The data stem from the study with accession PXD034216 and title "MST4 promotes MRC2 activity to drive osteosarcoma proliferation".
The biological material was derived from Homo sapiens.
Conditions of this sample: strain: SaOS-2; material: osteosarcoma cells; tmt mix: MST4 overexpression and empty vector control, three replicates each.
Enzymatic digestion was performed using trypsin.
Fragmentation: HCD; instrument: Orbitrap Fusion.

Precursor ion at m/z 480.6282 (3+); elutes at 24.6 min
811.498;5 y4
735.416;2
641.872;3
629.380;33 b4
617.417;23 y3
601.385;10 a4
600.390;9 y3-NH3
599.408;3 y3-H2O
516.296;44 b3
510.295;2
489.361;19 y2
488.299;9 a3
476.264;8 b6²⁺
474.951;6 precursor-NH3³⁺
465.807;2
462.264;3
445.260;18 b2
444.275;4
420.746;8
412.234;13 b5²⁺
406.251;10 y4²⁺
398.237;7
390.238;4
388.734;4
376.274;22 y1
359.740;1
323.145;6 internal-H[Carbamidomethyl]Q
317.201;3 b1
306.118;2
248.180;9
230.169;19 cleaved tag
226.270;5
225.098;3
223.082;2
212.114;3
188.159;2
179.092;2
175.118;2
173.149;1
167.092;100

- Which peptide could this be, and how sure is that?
  [TMT6plex]-SQAIH[Carbamidomethyl]QLK[TMT6plex]
Conf.: 90%

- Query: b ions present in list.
  b1, b2, b3, b4, b5 and b6.